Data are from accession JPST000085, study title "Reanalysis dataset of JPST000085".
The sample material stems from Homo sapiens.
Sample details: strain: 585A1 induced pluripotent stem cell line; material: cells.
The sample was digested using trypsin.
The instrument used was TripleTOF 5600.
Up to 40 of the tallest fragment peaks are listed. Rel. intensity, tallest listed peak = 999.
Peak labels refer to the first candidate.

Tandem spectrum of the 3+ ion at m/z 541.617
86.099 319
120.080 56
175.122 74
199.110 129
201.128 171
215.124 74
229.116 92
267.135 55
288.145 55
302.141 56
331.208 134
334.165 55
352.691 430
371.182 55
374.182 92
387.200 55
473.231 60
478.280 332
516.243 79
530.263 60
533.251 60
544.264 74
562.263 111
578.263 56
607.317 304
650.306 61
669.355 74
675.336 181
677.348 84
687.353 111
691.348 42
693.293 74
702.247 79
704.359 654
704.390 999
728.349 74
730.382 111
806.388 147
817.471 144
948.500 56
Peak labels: y(1) at 175.122 | y(3) at 331.208 | y(4) at 478.280 | y(5) at 607.317 | y(6) at 704.359 | y(6)++ at 352.691 | y(7) at 817.471 | y(8) at 948.500 | b(2) at 229.116 | b(6) at 675.336 | b(7) at 806.388 | y(6)-NH3 at 687.353 | int(PEFVG) at 530.263 | immonium L/I at 86.099 | immonium F at 120.080
Possible identities: {"DLIEFGMIPEFVGR": "confident, 99%"}
Mods: none
Calculated monoisotopic mass: 1621.8174 Da
Cleavages seen: 8 of 13
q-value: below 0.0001
Observed mass: 1621.829 Da
Residues whose order the peaks leave open: D1-L2, I3-G6, V12-G13